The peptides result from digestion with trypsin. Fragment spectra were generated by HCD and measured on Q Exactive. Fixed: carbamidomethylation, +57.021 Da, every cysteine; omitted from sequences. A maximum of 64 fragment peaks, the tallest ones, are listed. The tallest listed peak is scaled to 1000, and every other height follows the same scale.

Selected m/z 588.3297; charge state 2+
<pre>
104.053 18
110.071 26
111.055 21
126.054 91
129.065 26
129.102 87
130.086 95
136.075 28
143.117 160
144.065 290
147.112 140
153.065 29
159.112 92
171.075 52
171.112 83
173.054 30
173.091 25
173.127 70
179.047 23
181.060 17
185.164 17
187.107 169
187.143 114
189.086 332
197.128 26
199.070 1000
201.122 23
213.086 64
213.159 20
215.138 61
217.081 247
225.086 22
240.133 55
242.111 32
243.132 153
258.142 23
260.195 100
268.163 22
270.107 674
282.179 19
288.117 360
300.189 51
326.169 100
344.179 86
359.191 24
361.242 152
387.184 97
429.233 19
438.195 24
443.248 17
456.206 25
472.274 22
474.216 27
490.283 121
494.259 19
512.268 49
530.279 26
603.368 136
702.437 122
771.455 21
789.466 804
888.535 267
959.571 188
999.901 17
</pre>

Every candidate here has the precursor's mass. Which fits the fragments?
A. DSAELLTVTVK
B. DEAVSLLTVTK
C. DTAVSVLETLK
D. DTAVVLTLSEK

DTAVSVLETLK, candidate C.

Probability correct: 0.99
Peak labels: y1 at 147.11; y2 at 260.20; y3 at 361.24; y4 at 490.28; y5 at 603.37; y6 at 702.44; y7 at 789.47; y8 at 888.54; y9 at 959.57; b2 at 217.08; b3 at 288.12; b4 at 387.18; b5 at 474.22; y1-H2O at 129.10; y1-NH3 at 130.09; y4-H2O at 472.27; y7-H2O at 771.46; b2-H2O at 199.07; b3-H2O at 270.11; b5-H2O at 456.21; a2 at 189.09; a4 at 359.19; internal-AV-CO at 143.12; internal-VS-CO at 159.11; internal-AV at 171.11; internal-TA at 173.09; internal-VL-CO at 185.16; internal-VS at 187.11; internal-TL-CO at 187.14; internal-TL-H2O at 197.13; internal-VL at 213.16; internal-TL at 215.14; internal-AVS-H2O at 240.13; internal-LE at 243.13; internal-AVS at 258.14; internal-SVL-H2O at 282.18; internal-SVL at 300.19; internal-LET-H2O at 326.17; internal-LET at 344.18; internal-SVLE at 429.23; internal-VLET at 443.25